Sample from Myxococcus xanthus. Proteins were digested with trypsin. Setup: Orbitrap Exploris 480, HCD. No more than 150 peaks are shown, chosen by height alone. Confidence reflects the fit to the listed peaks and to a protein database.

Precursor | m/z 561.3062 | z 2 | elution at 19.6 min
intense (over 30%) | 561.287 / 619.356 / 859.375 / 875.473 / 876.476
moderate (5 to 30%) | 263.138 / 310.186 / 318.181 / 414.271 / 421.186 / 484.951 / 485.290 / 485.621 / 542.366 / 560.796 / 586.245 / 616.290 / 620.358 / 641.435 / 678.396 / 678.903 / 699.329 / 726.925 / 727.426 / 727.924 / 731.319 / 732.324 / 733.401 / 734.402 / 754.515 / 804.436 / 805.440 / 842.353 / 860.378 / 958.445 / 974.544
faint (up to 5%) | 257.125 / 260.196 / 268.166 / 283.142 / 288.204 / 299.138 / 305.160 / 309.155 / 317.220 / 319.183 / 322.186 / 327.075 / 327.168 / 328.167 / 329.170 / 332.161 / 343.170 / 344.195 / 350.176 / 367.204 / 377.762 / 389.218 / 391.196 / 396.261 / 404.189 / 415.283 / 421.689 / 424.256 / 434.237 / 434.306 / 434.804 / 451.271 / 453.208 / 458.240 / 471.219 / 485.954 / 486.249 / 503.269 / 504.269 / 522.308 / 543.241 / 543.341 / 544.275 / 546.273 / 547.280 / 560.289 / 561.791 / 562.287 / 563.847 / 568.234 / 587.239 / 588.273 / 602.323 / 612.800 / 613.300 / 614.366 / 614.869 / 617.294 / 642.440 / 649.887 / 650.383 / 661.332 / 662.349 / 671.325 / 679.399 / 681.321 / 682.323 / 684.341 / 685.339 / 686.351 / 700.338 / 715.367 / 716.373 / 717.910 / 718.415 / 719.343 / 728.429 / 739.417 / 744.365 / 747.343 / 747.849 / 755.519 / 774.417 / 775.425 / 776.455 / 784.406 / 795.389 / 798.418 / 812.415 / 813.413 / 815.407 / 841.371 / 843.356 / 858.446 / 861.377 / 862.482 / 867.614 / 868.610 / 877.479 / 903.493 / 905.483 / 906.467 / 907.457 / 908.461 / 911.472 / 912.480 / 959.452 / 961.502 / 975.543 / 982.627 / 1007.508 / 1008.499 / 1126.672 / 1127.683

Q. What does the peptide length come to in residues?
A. 10 residues in total.

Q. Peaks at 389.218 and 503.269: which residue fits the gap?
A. The residue mass of asparagine (N) is 114.043, which matches the gap of 114.051.

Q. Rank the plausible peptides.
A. FVAANPAYLR
Estimated confidence: almost certain

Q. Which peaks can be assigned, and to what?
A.
875.473 → y8
619.356 → y5
876.476 → y8 iso1
804.436 → y7
733.401 → y6
318.181 → b3
620.358 → y5 iso1
805.440 → y7 iso1
734.402 → y6 iso1
974.544 → y9
310.186 → y5(2+)
257.125 → AAN internal
288.204 → y2
522.308 → y4
451.271 → y3
858.446 → y8-NH3
602.323 → y5-NH3
716.373 → y6-NH3
389.218 → b4
319.183 → b3 iso1
367.204 → y6(2+)
877.479 → y8 iso2
975.543 → y9 iso1
434.237 → y3-NH3
283.142 → ANP internal
332.161 → PAY internal
503.269 → b5
Likely also present: YVQDMYFR/2 at m/z 561.26, with b2 263.138, y2 322.186, b3 391.196, y4 616.290, y5 731.319, y6 859.375, y7 958.445